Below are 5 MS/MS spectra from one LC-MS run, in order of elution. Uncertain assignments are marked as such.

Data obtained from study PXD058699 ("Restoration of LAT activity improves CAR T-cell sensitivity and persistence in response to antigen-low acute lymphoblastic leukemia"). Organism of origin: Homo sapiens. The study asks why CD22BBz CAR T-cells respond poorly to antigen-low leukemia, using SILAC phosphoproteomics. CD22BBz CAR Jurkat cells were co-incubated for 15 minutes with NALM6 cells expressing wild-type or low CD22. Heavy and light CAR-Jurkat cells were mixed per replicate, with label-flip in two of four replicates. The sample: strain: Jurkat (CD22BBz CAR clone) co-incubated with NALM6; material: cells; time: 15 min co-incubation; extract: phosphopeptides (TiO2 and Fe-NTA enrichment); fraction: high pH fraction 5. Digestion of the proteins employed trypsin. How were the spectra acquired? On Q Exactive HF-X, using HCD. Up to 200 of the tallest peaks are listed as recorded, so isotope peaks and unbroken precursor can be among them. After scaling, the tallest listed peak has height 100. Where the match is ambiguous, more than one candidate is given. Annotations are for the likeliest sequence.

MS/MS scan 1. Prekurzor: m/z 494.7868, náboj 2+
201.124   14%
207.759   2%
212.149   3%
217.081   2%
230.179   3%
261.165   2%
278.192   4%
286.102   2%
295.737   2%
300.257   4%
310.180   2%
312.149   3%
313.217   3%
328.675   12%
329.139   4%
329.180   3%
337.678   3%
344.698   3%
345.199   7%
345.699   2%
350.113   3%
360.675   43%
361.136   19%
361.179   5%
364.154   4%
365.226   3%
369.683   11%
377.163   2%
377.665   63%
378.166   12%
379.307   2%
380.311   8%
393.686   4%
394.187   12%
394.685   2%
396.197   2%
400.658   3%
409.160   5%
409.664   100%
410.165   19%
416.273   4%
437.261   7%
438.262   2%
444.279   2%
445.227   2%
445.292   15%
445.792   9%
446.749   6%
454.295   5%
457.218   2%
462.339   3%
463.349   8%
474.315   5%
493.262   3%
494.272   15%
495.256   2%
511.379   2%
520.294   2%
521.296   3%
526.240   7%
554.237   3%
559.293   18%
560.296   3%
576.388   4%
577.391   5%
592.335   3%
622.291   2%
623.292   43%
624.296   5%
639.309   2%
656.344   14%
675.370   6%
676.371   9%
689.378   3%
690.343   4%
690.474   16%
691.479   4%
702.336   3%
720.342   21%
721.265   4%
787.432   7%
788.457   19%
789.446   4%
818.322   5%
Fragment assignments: nothing assigned
Ranked matches: unidentified

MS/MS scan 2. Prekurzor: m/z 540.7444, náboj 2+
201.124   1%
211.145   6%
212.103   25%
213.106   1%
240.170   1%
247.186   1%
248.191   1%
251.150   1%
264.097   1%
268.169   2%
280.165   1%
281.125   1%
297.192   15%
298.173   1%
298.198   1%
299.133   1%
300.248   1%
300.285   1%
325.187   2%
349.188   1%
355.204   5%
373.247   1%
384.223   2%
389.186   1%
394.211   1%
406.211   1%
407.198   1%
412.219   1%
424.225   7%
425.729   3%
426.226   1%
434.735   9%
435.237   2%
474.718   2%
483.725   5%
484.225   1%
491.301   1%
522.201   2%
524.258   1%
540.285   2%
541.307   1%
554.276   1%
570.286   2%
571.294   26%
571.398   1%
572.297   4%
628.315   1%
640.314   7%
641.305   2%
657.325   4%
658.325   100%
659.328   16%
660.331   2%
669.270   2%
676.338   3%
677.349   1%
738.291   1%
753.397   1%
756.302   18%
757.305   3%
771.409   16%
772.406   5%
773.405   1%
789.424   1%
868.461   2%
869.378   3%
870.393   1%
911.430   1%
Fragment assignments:
mz,ion
268.169,y2 +SR[Label:13C(6)]
355.204,y3 +S
522.201,y4 +S[Phospho]
669.270,y5 +F
756.302,y6 +S
869.378,y7 +I
483.725,y8(2+) +P
212.103,b3 +GGP
325.187,b4 +I
412.219,b5 +S
424.225,y4-H3PO4
571.294,y5-H3PO4
658.325,y6-H3PO4
738.291,y6-H2O
771.409,y7-H3PO4
868.461,y8-H3PO4
434.735,y8-H3PO4(2+)
474.718,y8-H2O(2+)
394.211,b5-H2O
628.315,b7-H3PO4
297.192,a4
384.223,a5
201.124,internal IS
211.145,internal PI
213.106,b3 iso1
298.198,a4 iso1
435.237,y8-H3PO4(2+) iso1
484.225,y8(2+) iso1
572.297,y5-H3PO4 iso1
659.328,y6-H3PO4 iso1
660.331,y6-H3PO4 iso2
757.305,y6 iso1
772.406,y7-H3PO4 iso1
773.405,y7-H3PO4 iso2
Ranked matches:
1) GGPISFS[Phospho]SSR[Label:13C(6)]: strong, 95%
Mass error: -0.2 ppm
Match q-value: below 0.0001

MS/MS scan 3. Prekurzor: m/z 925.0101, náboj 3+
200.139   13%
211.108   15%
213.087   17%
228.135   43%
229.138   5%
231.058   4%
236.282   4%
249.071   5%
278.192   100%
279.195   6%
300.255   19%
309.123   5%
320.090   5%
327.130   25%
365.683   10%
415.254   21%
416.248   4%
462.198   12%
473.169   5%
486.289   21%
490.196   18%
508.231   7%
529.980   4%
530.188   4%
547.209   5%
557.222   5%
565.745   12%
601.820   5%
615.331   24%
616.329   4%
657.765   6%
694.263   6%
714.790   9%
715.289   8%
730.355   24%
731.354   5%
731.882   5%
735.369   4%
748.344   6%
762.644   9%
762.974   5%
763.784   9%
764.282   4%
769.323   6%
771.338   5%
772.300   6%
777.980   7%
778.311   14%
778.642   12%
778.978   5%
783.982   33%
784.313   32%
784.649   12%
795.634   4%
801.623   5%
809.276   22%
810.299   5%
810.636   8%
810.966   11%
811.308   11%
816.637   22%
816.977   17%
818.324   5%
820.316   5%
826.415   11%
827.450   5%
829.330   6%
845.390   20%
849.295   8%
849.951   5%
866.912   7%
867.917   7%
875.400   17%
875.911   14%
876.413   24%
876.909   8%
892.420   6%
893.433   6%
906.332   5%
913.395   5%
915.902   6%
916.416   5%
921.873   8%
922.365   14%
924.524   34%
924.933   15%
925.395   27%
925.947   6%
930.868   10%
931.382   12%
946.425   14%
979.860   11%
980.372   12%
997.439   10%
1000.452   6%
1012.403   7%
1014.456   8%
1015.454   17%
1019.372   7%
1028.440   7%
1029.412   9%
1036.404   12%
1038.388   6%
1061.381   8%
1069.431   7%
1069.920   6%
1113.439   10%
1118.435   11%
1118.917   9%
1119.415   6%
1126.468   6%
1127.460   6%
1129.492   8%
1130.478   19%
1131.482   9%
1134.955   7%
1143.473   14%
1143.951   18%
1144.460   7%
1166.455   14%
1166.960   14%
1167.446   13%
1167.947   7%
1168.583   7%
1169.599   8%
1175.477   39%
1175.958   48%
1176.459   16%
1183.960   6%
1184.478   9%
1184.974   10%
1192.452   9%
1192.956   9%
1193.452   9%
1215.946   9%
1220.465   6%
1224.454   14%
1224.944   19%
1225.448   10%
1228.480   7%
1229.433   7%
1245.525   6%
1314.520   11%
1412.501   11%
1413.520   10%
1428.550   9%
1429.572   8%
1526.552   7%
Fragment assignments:
mz,ion
278.192,y2 +PR[Label:13C(6)]
415.254,y3 +H
486.289,y4 +A
615.331,y5 +E
730.355,y6 +D
365.683,y6(2+)
845.390,y7 +D
946.425,y8 +T
1113.439,y9 +S[Phospho]
557.222,y9(2+)
1228.480,y10 +D
849.295,y21(3+)
228.135,b2 +IN
1036.404,b9
1015.454,y9-H3PO4
508.231,y9-H3PO4(2+)
1130.478,y10-H3PO4
565.745,y10-H3PO4(2+)
1526.552,y13-H3PO4
763.784,y13-H3PO4(2+)
820.316,y14-H3PO4(2+)
979.860,y17-H3PO4(2+)
1061.381,y18-H3PO4(2+)
1118.435,y19-H3PO4(2+)
1224.454,y21-H3PO4(2+)
211.108,b2-NH3
1019.372,b9-NH3
1245.525,b11-H2O
1412.501,b12-H2O
200.139,a2
320.090,internal GM[Oxidation]D
327.130,internal NPD
490.196,internal PDNY
229.138,b2 iso1
279.195,y2 iso1
616.329,y5 iso1
731.354,y6 iso1
764.282,y13-H3PO4(2+) iso1
1131.482,y10-H3PO4 iso1
Ranked matches:
1) INPDNYGM[Oxidation]DLNS[Phospho]DDS[Phospho]TDDEAHPR[Label:13C(6)]: strong, 95%
Mass error: +3.4 ppm

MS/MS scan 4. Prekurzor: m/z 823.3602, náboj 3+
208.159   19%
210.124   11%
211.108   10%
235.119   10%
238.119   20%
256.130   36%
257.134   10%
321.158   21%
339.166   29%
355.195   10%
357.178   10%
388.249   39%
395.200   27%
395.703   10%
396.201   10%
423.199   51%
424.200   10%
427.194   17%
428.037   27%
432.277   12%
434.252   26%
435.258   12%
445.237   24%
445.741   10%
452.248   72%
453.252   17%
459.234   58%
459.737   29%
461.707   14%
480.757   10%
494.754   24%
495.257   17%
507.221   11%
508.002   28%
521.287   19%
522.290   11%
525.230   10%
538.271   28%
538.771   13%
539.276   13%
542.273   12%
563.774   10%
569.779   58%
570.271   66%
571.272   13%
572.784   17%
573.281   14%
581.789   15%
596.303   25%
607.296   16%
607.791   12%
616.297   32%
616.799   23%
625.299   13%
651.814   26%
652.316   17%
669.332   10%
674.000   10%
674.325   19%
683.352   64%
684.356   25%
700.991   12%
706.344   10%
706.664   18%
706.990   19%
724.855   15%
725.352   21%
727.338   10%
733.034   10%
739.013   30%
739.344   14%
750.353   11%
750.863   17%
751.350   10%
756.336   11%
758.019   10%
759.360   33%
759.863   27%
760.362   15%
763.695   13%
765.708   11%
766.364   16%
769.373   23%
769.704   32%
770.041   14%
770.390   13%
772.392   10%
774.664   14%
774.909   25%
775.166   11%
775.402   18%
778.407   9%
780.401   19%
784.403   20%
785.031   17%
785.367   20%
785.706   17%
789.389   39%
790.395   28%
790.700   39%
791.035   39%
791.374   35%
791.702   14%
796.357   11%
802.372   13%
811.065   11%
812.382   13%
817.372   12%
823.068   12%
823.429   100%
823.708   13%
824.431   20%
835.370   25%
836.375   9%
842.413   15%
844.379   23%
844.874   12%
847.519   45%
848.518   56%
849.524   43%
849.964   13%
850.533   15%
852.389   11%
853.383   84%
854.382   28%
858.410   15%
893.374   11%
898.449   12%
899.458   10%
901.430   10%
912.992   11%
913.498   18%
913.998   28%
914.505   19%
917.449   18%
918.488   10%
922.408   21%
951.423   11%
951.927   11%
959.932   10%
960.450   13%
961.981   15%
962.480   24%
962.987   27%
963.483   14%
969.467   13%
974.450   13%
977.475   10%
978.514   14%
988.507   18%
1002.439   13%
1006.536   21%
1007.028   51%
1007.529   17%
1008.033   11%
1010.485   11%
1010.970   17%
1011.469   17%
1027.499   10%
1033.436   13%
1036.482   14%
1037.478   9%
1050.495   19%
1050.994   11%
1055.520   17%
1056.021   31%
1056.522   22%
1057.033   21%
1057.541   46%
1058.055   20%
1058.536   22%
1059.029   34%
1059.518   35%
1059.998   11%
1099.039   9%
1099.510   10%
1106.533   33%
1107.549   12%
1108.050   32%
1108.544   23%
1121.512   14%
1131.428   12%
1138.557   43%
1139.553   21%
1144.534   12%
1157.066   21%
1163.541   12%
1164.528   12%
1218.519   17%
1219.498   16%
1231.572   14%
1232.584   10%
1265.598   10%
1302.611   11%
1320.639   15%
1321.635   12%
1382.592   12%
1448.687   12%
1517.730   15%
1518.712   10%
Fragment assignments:
mz,ion
355.195,y3 +GM[Oxidation]K[Label:2H(4)]
452.248,y4 +P
596.303,y6 +GS
756.336,y7 +C[Carbamidomethyl]
853.383,y8 +P
427.194,y8(2+)
1219.498,y11 +AQS[Phospho]
893.374,y17(2+)
423.199,b4
570.271,b5 +F
683.352,b6 +L
780.401,b7 +P
917.449,b8 +H
459.234,b8(2+)
988.507,b9 +A
494.754,b9(2+)
538.271,b10(2+) +S
581.789,b11(2+) +S
625.299,b12(2+) +S
1320.639,b13 +A
1448.687,b14 +Q
724.855,b14(2+)
388.249,y4-CH4SO
789.389,y8-CH4SO
835.370,y8-H2O
395.200,y8-CH4SO(2+)
922.408,y9-H3PO4
461.707,y9-H3PO4(2+)
1131.428,y10-NH3
1121.512,y11-H3PO4
1382.592,y14-H3PO4
844.379,y17-H3PO4(2+)
974.450,y19-H3PO4(2+)
1099.510,y21-H3PO4(2+)
1057.541,b10-H2O
1144.534,b11-H2O
572.784,b11-H2O(2+)
1231.572,b12-H2O
616.297,b12-H2O(2+)
1302.611,b13-H2O
651.814,b13-H2O(2+)
1517.730,b15-H3PO4
759.360,b15-H3PO4(2+)
959.932,b19-H3PO4(2+)
542.273,a5
790.700,prec-H3PO4(3+)
817.372,prec-H2O(3+)
235.119,internal PH
395.703,y8-CH4SO(2+) iso1
424.200,b4 iso1
453.252,y4 iso1
459.737,b8(2+) iso1
495.257,b9(2+) iso1
538.771,b10(2+) iso1
539.276,b10(2+) iso2
571.272,b5 iso1
573.281,b11-H2O(2+) iso1
616.799,b12-H2O(2+) iso1
652.316,b13-H2O(2+) iso1
684.356,b6 iso1
725.352,b14(2+) iso1
759.863,b15-H3PO4(2+) iso1
760.362,b15-H3PO4(2+) iso2
790.395,y8-CH4SO iso1
791.035,prec-H3PO4(3+) iso1
791.374,prec-H3PO4(3+) iso2
791.702,prec-H3PO4(3+) iso3
836.375,y8-H2O iso1
844.874,y17-H3PO4(2+) iso1
854.382,y8 iso1
1058.536,b10-H2O iso1
1232.584,b12-H2O iso1
1321.635,b13 iso1
Ranked matches:
1) DGLHFLPHASSSAQS[Phospho]PC[Carbamidomethyl]GSPGM[Oxidation]K[Label:2H(4)]: very strong, 99%
Mass error: -0.5 ppm
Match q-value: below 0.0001

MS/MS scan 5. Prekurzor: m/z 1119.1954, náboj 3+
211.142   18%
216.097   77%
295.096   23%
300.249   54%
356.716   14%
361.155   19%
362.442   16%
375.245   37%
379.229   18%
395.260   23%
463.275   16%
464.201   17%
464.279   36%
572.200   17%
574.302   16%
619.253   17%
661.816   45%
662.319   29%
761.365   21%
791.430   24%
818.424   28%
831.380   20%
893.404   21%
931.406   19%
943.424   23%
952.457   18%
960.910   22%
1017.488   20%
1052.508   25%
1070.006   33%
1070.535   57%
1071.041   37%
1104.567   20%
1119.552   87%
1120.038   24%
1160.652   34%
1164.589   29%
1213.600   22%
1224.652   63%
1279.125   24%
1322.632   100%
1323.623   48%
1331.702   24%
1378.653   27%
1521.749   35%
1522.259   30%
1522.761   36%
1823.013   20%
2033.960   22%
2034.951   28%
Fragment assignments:
mz,ion
395.260,y3 +PFK[Label:2H(4)]
791.430,y6 +PK[Label:2H(4)]S[Phospho]
1322.632,y11
661.816,y11(2+)
1070.535,y18(2+)
216.097,b2 +SQ
1378.653,b12
831.380,b15(2+) +PGE
2033.960,b18 +QMI
1017.488,b18(2+)
464.279,y4-H3PO4
1224.652,y11-H3PO4
1521.749,y27-H3PO4(2+)
572.200,b6-H2O
211.142,internal PI
662.319,y11(2+) iso1
1071.041,y18(2+) iso1
1323.623,y11 iso1
1522.259,y27-H3PO4(2+) iso1
1522.761,y27-H3PO4(2+) iso2
2034.951,b18 iso1
Ranked matches:
1) SQSDDGPIMWVR[Label:13C(6)]PGEQMIPTADM[Oxidation]PK[Label:2H(4)]S[Phospho]PFK[Label:2H(4)]: strong, 90%
Mass error: -0.8 ppm
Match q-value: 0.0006